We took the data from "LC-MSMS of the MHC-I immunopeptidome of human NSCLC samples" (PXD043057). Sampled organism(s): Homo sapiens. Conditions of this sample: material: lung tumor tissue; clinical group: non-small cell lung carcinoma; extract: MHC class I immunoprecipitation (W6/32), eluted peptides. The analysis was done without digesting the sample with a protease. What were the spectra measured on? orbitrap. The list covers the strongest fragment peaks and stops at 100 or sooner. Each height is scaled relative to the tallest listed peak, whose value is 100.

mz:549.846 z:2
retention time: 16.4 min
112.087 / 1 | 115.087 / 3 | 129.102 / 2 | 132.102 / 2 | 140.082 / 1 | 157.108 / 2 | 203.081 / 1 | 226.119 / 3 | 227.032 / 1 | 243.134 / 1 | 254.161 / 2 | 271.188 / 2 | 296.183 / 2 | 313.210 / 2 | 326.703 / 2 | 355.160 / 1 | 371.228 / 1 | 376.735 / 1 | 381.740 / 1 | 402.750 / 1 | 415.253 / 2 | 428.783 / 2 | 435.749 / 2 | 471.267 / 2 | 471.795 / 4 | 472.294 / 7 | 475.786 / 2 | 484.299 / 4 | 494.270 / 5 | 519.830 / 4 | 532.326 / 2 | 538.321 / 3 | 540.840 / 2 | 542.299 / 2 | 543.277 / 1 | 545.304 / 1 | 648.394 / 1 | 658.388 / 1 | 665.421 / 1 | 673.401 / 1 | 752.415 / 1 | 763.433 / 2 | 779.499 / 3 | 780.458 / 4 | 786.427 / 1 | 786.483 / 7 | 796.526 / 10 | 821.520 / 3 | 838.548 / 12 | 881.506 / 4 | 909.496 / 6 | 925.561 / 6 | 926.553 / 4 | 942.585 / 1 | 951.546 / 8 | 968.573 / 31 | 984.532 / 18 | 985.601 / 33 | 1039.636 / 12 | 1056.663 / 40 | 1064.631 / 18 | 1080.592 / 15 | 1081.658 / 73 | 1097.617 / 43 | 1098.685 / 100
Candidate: RRKLQREL 90%
PTMs: none
Monoisotopic mass: 1097.6782 Da
Bond coverage: 6 of 7
Stretches of unproven order: Q5-R6
Ions assigned:
y1: 132.102
y4: 545.304
y5: 658.388
y6: 786.483
y7: 942.585
y7++: 471.795
b2: 313.210
b6: 838.548
b7++: 484.299
y2-H2O: 243.134
y7-NH3: 925.561
b2-NH3: 296.183
b5-NH3: 665.421
b6-NH3: 821.520
b7-NH3++: 475.786
p-H2O++: 540.840
p: 1098.685
imm R-NH3: 112.087